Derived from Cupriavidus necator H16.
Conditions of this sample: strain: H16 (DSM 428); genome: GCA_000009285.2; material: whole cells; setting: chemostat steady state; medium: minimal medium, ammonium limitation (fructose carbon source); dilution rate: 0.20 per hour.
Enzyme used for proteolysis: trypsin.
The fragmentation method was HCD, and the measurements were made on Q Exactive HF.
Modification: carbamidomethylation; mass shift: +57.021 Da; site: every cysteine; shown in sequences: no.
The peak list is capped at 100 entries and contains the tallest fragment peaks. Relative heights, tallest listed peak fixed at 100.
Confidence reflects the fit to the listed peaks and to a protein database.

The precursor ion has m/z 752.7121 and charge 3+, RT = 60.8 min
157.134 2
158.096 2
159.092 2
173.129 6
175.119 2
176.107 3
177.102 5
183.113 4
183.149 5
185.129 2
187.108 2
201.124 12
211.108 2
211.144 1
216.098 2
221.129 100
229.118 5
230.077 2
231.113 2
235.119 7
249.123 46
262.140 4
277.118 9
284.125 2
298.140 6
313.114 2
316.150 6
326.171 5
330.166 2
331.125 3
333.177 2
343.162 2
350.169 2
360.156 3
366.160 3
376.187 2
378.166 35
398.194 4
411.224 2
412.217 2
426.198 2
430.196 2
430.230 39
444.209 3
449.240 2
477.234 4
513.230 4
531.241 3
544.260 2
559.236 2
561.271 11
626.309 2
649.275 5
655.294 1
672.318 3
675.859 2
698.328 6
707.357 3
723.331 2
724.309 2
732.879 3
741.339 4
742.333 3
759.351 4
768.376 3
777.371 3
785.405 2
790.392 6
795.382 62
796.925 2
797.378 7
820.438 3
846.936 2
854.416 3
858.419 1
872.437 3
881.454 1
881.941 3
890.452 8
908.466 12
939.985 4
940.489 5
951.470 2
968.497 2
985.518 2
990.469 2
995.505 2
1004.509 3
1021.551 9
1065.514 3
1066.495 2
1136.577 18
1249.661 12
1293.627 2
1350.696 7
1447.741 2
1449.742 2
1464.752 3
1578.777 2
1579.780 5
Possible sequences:
  TFEVSLDNTLDLLPHMPADK | high, 99%
Share of listed intensity explained: 81%; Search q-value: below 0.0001; Source protein: Indole-3-glycerol phosphate synthase (trpC, Q0K6I0); Location: 202-221; Taxon: Cupriavidus necator; Order not shown by the fragments: T1-F2, D19-K20
Fragment matches: {"173.129": "internal SL-CO", "183.113": "internal SL-H2O", "183.149": "internal LP-CO", "187.108": "internal VS", "201.124": "internal SL", "211.108": "internal EV-H2O", "211.144": "internal LP", "216.098": "internal NT", "221.129": "a2", "229.118": "internal EV", "230.077": "internal DN", "231.113": "b2-H2O", "235.119": "internal PH", "249.123": "b2", "262.140": "y2", "277.118": "internal FE", "284.125": "internal PAD", "313.114": "internal DNT-H2O", "316.150": "y3-NH3", "330.166": "internal TLD", "331.125": "internal DNT", "333.177": "y3", "343.162": "internal LDN", "350.169": "a3", "360.156": "b3-H2O", "366.160": "internal PHM", "376.187": "internal FEV", "378.166": "b3", "398.194": "y7^2+", "412.217": "y4-H2O", "430.196": "internal SLDN", "430.230": "y4", "444.209": "internal LDNT", "449.240": "a4", "477.234": "b4", "561.271": "y5", "649.275": "internal PHMPAD", "675.859": "y12^2+", "698.328": "y6", "732.879": "y13^2+", "777.371": "y7-H2O", "790.392": "y14^2+", "795.382": "y7", "846.936": "y15^2+", "881.454": "y16-H2O^2+", "881.941": "y16-NH3^2+", "890.452": "y16^2+", "908.466": "y8", "939.985": "y17^2+", "940.489": "y17^2+ M+1", "995.505": "y18-H2O^2+", "1004.509": "y18^2+", "1021.551": "y9", "1136.577": "y10", "1249.661": "y11", "1464.752": "y13", "1579.780": "y14"}